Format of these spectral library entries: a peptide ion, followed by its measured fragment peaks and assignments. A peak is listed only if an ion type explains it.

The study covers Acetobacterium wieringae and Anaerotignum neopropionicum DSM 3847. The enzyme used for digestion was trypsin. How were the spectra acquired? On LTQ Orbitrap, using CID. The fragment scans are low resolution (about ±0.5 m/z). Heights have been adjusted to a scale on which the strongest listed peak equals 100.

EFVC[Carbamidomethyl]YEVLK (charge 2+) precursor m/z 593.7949
• 249.08  5 = a2
• 259.12  7 = b2-H2O
• 260.09  9 = y2
• 277.00  6 = b2
• 358.11  16 = b3-H2O
• 359.41  8 = y3
• 406.46  16 = y6++
• 455.80  47 = y7++
• 488.26  44 = y4
• 518.04  27 = b4-H2O
• 584.52  22 = prec-H2O++
• 651.43  79 = y5
• 681.08  23 = b5-H2O
• 811.31  100 = y6
• 910.48  28 = y7
• 927.41  2 = b7
Estimated probability: 0.99

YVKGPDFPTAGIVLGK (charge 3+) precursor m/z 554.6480
• 235.09  22 = a2
• 245.08  16 = b2-H2O
• 263.16  19 = b2
• 370.86  42 = y8-H2O++
• 404.41  23 = b7++
• 428.38  100 = y9++
• 452.86  19 = b8++
• 492.86  92 = y10-H2O++
• 503.24  16 = b9++
• 529.81  43 = b10-H2O++
• 538.81  34 = b10++
• 545.34  23 = b5
• 548.78  11 = prec-H2O+++
• 586.42  46 = y6
• 598.99  24 = y12-H2O++
• 627.56  30 = y13-H2O++
• 636.36  9 = y13++
• 657.34  21 = y7
• 660.30  95 = b6
• 661.24  5 = b6 isotope
• 700.41  60 = y14++
• 721.15  13 = b14-H2O++
• 758.48  29 = y8 or b15++
• 855.42  14 = y9
• 856.38  7 = y9 isotope
• 984.62  9 = y10-H2O
Estimated probability: 0.99

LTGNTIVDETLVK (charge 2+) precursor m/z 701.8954
• 214.96  2 = b2
• 246.12  3 = y2
• 359.41  11 = y3
• 360.38  3 = y3 isotope
• 460.44  7 = y4
• 469.25  12 = b5-H2O
• 487.26  5 = b5
• 582.26  27 = b6-H2O
• 585.96  18 = y11-H2O++
• 589.58  9 = y5
• 600.33  8 = b6
• 636.48  9 = y12-H2O++
• 645.49  8 = y12++
• 681.35  8 = b7-H2O
• 682.40  11 = b7-NH3
• 692.79  100 = prec-H2O++
• 803.38  85 = y7
• 814.38  6 = b8
• 916.50  42 = y8
• 999.56  5 = y9-H2O
• 1017.50  16 = y9
• 1026.44  3 = b10-H2O
• 1170.67  9 = y11-H2O
• 1171.46  9 = y11-NH3
• 1188.43  40 = y11
• 1256.72  6 = b12
Estimated probability: 0.99

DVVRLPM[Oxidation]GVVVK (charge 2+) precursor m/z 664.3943
• 492.43  51 = b9++
• 606.93  54 = y11++
• 655.46  65 = prec-H2O++
• 745.32  18 = y7
• 884.56  18 = b8
• 983.45  56 = b9
• 1082.62  100 = b10
• 1083.73  10 = b10 isotope
• 1181.54  65 = b11
• 1182.59  10 = b11 isotope
Estimated probability: 0.99

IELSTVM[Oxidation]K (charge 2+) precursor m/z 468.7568
• 215.20  14 = a2
• 242.95  32 = b2
• 356.25  4 = b3
• 459.73  6 = prec-H2O++
• 494.07  2 = y4
• 581.18  23 = y5
• 694.33  100 = y6
• 823.28  8 = y7
Estimated probability: 0.99